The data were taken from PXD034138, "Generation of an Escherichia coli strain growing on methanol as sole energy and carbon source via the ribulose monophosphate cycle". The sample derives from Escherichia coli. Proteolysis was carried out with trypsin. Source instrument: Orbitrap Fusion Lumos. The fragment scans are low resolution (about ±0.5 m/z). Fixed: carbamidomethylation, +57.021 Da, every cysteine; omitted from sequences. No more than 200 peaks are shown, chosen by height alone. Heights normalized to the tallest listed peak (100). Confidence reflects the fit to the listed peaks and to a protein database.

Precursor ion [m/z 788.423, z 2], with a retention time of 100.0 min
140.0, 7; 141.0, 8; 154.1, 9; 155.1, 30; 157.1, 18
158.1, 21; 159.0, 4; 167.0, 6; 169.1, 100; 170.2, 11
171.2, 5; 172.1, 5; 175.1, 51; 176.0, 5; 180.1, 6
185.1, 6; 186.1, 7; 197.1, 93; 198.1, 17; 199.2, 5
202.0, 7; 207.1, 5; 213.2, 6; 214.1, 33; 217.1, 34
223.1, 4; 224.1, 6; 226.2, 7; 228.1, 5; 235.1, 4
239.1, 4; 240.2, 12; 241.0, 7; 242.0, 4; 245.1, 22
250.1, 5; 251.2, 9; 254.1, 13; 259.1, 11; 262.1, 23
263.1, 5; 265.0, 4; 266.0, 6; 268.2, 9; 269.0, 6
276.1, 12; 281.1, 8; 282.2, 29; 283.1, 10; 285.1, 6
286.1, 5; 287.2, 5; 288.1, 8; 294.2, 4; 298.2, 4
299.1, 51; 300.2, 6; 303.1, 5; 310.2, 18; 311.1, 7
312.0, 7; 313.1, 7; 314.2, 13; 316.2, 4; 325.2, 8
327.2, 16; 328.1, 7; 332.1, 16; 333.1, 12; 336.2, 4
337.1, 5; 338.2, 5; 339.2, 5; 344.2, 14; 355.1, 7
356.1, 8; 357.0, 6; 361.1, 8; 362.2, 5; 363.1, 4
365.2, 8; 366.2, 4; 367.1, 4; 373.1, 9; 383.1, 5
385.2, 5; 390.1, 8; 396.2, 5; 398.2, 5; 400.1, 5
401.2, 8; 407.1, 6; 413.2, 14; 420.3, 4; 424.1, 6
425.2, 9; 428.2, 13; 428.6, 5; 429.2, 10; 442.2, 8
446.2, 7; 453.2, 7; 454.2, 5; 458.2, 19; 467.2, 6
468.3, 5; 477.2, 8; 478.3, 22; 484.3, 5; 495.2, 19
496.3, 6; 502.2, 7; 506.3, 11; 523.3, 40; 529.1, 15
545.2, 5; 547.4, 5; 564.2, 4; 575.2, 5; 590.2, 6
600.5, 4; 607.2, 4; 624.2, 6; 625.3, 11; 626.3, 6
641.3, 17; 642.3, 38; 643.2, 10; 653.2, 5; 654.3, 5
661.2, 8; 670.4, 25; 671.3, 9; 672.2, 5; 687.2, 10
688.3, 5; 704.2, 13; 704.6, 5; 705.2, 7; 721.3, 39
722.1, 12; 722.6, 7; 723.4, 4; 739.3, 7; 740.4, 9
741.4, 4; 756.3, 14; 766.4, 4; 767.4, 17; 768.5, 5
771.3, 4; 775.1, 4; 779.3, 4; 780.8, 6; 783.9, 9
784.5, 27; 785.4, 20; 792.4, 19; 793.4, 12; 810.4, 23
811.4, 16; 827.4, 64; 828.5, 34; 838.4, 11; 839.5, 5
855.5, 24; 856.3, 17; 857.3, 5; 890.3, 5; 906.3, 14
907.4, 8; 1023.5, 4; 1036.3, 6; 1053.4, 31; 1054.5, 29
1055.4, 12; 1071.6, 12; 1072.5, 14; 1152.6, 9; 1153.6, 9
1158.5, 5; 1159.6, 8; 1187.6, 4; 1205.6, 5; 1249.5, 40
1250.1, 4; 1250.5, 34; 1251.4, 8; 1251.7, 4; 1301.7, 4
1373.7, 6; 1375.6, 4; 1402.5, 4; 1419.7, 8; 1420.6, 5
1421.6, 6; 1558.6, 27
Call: RGIPVFNAPFSNTR (very high)
Chemical formula: C71H110N22O19 | Matched intensity: 35% | Cleavages seen: 13 of 13 | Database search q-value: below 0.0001
Annotated peaks:
b2-NH3	197.1
y1	175.1
a3	299.1
b5	523.3
y11	1249.5
y6	721.3
b2	214.1
y9	1053.4
b7	784.5
b6	670.4
b8	855.5
y1-NH3	158.1
a5	495.2
y7	792.4
b3-NH3	310.2
y1-H2O	157.1
b7-NH3	767.4
b3	327.2
y8	906.3
b8++	428.2
y2	276.1
y6 13C	722.1
a10	1071.6
y7 13C	793.4
b5-NH3	506.3
b8-NH3	838.4
y11++	625.3
y2-NH3	259.1
b6 13C	671.3
y3-NH3	373.1
y10	1152.6
y13	1419.7
y3	390.1
y8 13C	907.4
y4	477.2
a2	186.1
b4	424.1
y5	624.2
b4-NH3	407.1
b7-NH3 13C	768.5
a4	396.2
y13 13C	1420.6
b8-NH3 13C	839.5
b7-H2O	766.4
y5-NH3	607.2